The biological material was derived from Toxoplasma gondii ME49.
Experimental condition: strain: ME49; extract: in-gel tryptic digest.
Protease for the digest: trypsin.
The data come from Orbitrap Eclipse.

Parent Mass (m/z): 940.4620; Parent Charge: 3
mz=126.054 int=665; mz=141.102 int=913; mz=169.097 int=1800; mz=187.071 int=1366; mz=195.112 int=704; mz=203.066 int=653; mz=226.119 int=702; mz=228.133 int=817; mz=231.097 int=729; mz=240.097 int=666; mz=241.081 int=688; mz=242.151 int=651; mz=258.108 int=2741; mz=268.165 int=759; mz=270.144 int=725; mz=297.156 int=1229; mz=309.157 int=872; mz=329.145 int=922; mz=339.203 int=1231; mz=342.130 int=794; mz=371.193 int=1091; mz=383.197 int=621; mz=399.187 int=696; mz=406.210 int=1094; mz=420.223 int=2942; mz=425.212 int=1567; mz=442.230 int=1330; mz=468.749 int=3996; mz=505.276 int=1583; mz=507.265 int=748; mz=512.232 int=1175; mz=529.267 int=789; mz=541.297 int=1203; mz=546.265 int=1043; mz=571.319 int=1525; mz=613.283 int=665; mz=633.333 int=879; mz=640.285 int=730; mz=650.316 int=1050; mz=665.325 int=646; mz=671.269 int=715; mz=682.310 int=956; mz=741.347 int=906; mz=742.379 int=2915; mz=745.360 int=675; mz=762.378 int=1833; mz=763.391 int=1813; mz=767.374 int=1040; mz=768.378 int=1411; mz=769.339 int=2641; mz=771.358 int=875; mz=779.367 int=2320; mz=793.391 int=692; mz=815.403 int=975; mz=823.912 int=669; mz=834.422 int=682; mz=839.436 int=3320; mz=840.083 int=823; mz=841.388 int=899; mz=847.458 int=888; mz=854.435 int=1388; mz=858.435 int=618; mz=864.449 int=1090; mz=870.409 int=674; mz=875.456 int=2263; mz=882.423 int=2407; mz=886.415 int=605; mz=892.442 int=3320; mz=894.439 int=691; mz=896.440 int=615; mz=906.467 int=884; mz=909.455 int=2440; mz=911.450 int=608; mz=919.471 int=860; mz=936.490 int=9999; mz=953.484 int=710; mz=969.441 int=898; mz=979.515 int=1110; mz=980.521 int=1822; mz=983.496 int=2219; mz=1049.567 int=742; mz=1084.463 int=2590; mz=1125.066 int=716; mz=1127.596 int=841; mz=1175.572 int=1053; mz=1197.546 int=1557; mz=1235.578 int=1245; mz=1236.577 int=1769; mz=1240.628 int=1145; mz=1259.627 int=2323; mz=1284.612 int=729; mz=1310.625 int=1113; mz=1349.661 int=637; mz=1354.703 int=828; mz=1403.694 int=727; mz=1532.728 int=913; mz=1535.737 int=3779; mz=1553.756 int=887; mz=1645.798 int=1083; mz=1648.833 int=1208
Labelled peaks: 1535.737 y13; 1084.463 y9; 1259.627 y22²⁺; 1197.546 y10; 768.378 y13²⁺; 1648.833 y14; 1310.625 y11; 371.193 a4; 1175.572 y20²⁺; 682.310 b7-H2O; 841.388 y7; 969.441 y8; 840.083 y22³⁺; 1284.612 b12; 1125.066 y19²⁺; 671.269 y5; 953.484 y16²⁺; 399.187 b4; 203.066 b2; 911.450 y24³⁺
Call: SDVPATEVDEKLPQLLDQAVDDMYK [secure, 99%]
Monoisotopic mass: 2818.3583 Da | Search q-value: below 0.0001 | Source protein: Serine-threonine phosophatase 2C (PP2C) (TGME49_231850, A0A125YZ64) | Residues: 101-125 | Species: Toxoplasma gondii | Observed mass: 2818.364 Da | Residues the ladder does not order: E7-D9, E10-K11, P13-Q14, A19-V20, D21-K25